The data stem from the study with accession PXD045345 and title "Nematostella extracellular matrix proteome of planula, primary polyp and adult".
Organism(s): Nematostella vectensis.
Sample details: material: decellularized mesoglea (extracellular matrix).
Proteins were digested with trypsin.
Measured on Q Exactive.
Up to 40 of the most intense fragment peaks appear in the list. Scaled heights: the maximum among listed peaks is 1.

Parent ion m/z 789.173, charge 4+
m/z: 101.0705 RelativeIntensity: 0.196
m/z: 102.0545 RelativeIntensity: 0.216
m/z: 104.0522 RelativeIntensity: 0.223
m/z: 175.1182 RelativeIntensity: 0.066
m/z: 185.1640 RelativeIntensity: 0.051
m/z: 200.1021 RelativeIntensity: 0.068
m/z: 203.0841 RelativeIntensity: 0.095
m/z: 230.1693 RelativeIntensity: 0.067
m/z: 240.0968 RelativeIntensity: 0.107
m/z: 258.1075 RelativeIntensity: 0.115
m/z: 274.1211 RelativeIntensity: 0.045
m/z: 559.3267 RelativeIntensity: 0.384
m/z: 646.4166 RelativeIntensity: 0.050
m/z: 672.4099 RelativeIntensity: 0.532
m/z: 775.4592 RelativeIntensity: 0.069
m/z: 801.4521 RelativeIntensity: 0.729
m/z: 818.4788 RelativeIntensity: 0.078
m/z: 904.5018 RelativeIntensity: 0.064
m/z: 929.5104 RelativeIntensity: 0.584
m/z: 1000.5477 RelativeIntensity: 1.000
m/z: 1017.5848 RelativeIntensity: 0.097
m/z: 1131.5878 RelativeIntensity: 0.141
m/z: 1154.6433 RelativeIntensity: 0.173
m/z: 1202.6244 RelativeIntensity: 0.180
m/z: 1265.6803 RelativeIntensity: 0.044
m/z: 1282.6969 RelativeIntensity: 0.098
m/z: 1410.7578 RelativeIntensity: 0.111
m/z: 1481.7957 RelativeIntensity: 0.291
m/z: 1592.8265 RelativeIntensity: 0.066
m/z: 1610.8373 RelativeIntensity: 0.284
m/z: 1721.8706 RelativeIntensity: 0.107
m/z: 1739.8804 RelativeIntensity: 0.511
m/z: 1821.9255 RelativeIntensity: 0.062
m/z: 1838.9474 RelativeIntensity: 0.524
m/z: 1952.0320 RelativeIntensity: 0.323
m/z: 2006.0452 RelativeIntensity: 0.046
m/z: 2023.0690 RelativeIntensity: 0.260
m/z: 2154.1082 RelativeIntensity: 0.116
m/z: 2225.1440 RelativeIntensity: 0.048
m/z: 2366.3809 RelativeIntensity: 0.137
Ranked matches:
- [+229.1629]-LTDIEQAMALVEEAQQHIEENK[+229.1629]R [leaning]
- [+229.1629]-LTDIEQAMALVEEAQQHLEENK[+229.1629]R [doubtful]
Leucine and isoleucine cannot be told apart here.
Neutral mass: 3152.663 Da
Assigned peaks under the best match: imm(Q) 101.0705 | imm(E) 102.0545 | imm(M) 104.0522 | y(1) 175.1182 | internal QA 200.1021 | internal AM 203.0841 | tag ion 230.1693 | internal EQ-18 240.0968 | internal EQ 258.1075 | internal AMA 274.1211 | b(3) 559.3267 | y(3) 646.4166 | b(4) 672.4099 | y(4) 775.4592 | b(5) 801.4521 | y(5) 904.5018 | b(6) 929.5104 | b(7) 1000.5477 | y(6) 1017.5848 | b(8) 1131.5878 | y(7) 1154.6433 | b(9) 1202.6244 | y(8)-17 1265.6803 | y(8) 1282.6969 | y(9) 1410.7578 | y(10) 1481.7957 | y(11)-18 1592.8265 | y(11) 1610.8373 | y(12)-18 1721.8706 | y(12) 1739.8804 | y(13)-17 1821.9255 | y(13) 1838.9474 | y(14) 1952.0320 | y(15)-17 2006.0452 | y(15) 2023.0690 | y(16) 2154.1082 | y(17) 2225.1440